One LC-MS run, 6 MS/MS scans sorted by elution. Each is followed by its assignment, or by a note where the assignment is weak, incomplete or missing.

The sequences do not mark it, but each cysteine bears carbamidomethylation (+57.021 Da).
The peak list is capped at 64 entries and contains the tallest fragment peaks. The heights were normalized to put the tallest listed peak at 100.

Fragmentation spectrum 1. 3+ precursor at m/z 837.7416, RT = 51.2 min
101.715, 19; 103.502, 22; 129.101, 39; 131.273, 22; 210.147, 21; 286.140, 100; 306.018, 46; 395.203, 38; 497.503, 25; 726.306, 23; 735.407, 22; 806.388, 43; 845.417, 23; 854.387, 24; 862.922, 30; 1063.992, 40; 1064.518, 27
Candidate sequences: {"ADVVESWIGEKENSLKTDDYGR": "fairly high"}
Chemical formula: C108H167N29O40
Precursor error: +4.2 ppm
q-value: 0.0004
Precursor neutral mass: 2510.203 Da
Interpreted peaks:
101.715, 19 ?; 103.502, 22 ?; 129.101, 39 ?; 131.273, 22 ?; 210.147, 21 ?; 286.140, 100 b(3); 306.018, 46 ?; 395.203, 38 y(3); 497.503, 25 ?; 726.306, 23 y(6); 735.407, 22 ?; 806.388, 43 y(14)²⁺; 845.417, 23 ?; 854.387, 24 y(7); 862.922, 30 y(15)²⁺; 1063.992, 40 y(18)²⁺; 1064.518, 27 ?

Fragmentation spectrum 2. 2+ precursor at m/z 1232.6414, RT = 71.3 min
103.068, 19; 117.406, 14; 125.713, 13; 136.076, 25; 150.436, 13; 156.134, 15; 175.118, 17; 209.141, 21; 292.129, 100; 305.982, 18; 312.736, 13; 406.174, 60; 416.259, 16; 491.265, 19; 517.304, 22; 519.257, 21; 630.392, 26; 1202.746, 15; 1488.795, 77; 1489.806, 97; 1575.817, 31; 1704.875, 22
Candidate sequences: {"YQNILEQSPEYENLLLTLQR": "fairly high"}
Chemical formula: C110H174N28O36
Precursor error: +1.5 ppm
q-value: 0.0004
Precursor neutral mass: 2463.268 Da
Interpreted peaks:
103.068, 19 ?; 117.406, 14 ?; 125.713, 13 ?; 136.076, 25 immonium Y; 150.436, 13 ?; 156.134, 15 ?; 175.118, 17 y(1); 209.141, 21 ?; 292.129, 100 b(2); 305.982, 18 ?; 312.736, 13 ?; 406.174, 60 b(3); 416.259, 16 y(3); 491.265, 19 ?; 517.304, 22 y(4); 519.257, 21 b(4); 630.392, 26 y(5); 1202.746, 15 ?; 1488.795, 77 y(12); 1489.806, 97 y(12)+i; 1575.817, 31 y(13); 1704.875, 22 ?

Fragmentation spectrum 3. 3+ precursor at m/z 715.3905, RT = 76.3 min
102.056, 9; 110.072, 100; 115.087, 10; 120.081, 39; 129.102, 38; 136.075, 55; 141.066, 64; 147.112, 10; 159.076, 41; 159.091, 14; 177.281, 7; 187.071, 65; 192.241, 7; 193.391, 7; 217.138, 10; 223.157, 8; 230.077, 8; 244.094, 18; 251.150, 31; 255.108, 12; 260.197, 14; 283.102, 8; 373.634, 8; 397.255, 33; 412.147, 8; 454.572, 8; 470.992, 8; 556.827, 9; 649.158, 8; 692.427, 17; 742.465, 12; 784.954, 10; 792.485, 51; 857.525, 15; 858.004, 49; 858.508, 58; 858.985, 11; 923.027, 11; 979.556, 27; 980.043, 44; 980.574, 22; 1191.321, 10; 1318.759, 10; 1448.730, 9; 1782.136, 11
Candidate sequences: {"ADGGEMTVIRSGIAYILHLK": "fairly high"}
Chemical formula: C95H158N26O28S
Precursor error: +1.7 ppm
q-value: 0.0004
Precursor neutral mass: 2143.150 Da
Interpreted peaks:
102.056, 9 immonium E; 110.072, 100 immonium H; 115.087, 10 ?; 120.081, 39 ?; 129.102, 38 y(1)-H2O; 136.075, 55 immonium Y; 141.066, 64 ?; 147.112, 10 y(1); 159.076, 41 a(2); 159.091, 14 ?; 177.281, 7 ?; 187.071, 65 b(2); 192.241, 7 ?; 193.391, 7 ?; 217.138, 10 ?; 223.157, 8 int LH-CO; 230.077, 8 int DGG; 244.094, 18 b(3); 251.150, 31 int LH; 255.108, 12 ?; 260.197, 14 y(2); 283.102, 8 b(4)-H2O; 373.634, 8 ?; 397.255, 33 y(3); 412.147, 8 b(5)-H2O; 454.572, 8 ?; 470.992, 8 ?; 556.827, 9 ?; 649.158, 8 ?; 692.427, 17 y(12)²⁺; 742.465, 12 ?; 784.954, 10 ?; 792.485, 51 y(14)²⁺; 857.525, 15 y(7); 858.004, 49 y(15)²⁺; 858.508, 58 y(15)²⁺+i; 858.985, 11 ?; 923.027, 11 ?; 979.556, 27 y(18)²⁺; 980.043, 44 ?; 980.574, 22 ?; 1191.321, 10 ?; 1318.759, 10 ?; 1448.730, 9 ?; 1782.136, 11 ?

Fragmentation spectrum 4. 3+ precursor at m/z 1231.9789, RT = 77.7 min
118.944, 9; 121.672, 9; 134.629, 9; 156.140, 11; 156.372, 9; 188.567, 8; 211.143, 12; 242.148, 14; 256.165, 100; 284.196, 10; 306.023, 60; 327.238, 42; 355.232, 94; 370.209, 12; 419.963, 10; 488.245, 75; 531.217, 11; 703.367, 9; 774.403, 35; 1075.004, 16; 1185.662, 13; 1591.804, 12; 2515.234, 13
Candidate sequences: {"AALVIQQSGFSVFVVGVADVDYNELANIASKPSER": "low"}
Precursor neutral mass: 3692.915 Da
Interpreted peaks:
118.944, 9 ?; 121.672, 9 ?; 134.629, 9 ?; 156.140, 11 ?; 156.372, 9 ?; 188.567, 8 ?; 211.143, 12 ?; 242.148, 14 int IQ; 256.165, 100 b(3); 284.196, 10 int ALV; 306.023, 60 ?; 327.238, 42 a(4); 355.232, 94 b(4); 370.209, 12 int IQQ; 419.963, 10 ?; 488.245, 75 y(4); 531.217, 11 ?; 703.367, 9 y(6); 774.403, 35 y(7); 1075.004, 16 ?; 1185.662, 13 y(11); 1591.804, 12 y(14); 2515.234, 13 ?

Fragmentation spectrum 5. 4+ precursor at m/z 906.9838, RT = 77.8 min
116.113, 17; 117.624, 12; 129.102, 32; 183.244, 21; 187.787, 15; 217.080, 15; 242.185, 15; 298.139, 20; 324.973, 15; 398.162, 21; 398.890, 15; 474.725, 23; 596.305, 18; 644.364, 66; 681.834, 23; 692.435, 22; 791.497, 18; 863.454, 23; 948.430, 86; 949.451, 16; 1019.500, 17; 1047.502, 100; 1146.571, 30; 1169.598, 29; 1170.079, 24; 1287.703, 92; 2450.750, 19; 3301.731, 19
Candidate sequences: {"EFREVSEAVVDTLESEYLKIPGDQVVSVVFIK": "low"}
Precursor neutral mass: 3623.906 Da
Interpreted peaks:
116.113, 17 ?; 117.624, 12 ?; 129.102, 32 y(1)-H2O; 183.244, 21 ?; 187.787, 15 ?; 217.080, 15 int SE; 242.185, 15 y(2)-H2O; 298.139, 20 ?; 324.973, 15 ?; 398.162, 21 int PGDQ; 398.890, 15 ?; 474.725, 23 b(8)²⁺; 596.305, 18 ?; 644.364, 66 y(12)²⁺; 681.834, 23 b(12)²⁺; 692.435, 22 y(6); 791.497, 18 y(7); 863.454, 23 ?; 948.430, 86 b(8); 949.451, 16 ?; 1019.500, 17 ?; 1047.502, 100 b(9); 1146.571, 30 b(10); 1169.598, 29 b(20)²⁺; 1170.079, 24 ?; 1287.703, 92 y(12); 2450.750, 19 ?; 3301.731, 19 ?

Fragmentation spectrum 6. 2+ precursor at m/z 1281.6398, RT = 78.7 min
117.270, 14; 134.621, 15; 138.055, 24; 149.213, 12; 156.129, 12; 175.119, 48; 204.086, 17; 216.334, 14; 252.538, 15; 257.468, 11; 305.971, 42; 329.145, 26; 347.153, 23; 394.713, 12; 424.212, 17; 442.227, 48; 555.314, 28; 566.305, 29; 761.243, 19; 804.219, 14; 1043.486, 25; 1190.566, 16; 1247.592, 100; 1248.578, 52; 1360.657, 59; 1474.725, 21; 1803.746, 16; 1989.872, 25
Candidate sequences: {"STGTIIWDSQLLGFTFNDMFIR": "fairly high"}
Chemical formula: C118H176N28O34S
Precursor error: +1.0 ppm
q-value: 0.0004
Precursor neutral mass: 2561.265 Da
Interpreted peaks:
117.270, 14 ?; 134.621, 15 ?; 138.055, 24 ?; 149.213, 12 ?; 156.129, 12 ?; 175.119, 48 y(1); 204.086, 17 ?; 216.334, 14 ?; 252.538, 15 ?; 257.468, 11 ?; 305.971, 42 ?; 329.145, 26 b(4)-H2O; 347.153, 23 b(4); 394.713, 12 ?; 424.212, 17 ?; 442.227, 48 b(5)-H2O; 555.314, 28 b(6)-H2O; 566.305, 29 y(4); 761.243, 19 ?; 804.219, 14 ?; 1043.486, 25 y(8); 1190.566, 16 y(9); 1247.592, 100 y(10); 1248.578, 52 ?; 1360.657, 59 y(11); 1474.725, 21 ?; 1803.746, 16 ?; 1989.872, 25 ?

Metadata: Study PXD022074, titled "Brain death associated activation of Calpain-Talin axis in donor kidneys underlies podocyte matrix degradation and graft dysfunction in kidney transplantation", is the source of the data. The sample material stems from Homo sapiens. Sample conditions: run type: fraction series; material: kidney cortex biopsy, pooled; fraction: gel slice 01. The digest was prepared with trypsin. Spectrometer: Q Exactive HF.